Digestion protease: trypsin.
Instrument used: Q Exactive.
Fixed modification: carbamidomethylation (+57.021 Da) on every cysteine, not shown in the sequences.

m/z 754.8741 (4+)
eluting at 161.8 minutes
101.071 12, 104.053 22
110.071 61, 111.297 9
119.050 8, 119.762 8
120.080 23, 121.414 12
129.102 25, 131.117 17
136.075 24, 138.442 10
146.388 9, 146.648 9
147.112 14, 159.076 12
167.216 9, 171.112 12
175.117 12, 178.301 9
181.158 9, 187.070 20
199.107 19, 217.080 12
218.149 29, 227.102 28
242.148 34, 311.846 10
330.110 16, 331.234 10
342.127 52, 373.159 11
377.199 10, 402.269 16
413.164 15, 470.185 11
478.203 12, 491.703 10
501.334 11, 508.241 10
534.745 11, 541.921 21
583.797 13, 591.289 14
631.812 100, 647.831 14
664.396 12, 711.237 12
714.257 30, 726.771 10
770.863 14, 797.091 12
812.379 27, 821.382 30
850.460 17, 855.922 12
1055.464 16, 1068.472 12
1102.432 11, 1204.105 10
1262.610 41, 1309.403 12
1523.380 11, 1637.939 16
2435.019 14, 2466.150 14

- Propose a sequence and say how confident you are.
  IQSCGGGSHAIIIMDTLPEDAGEYVAIAK (confident, 99%)

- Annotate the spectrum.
  101.071 imm Q, 104.053 imm M, 110.071 imm H, 129.102 y1-18, 136.075 imm Y, 147.112 y1, 159.076 int. DA-28, 171.112 int. VA, 187.070 int. DA, 199.107 int. PE-28, 217.080 int. DT, 218.149 y2, 227.102 int. PE, 242.148 b2, 331.234 y3, 342.127 int. PED, 402.269 y4, 413.164 int. PEDA, 470.185 int. PEDAG, 478.203 b10^2, 501.334 y5, 534.745 b11^2, 591.289 b12^2, 631.812 y12^2, 647.831 b13^2, 664.396 y6, 770.863 b15^2, 812.379 b16-18^2, 821.382 b16^2, 850.460 y8, 1068.472 b11, 1262.610 y12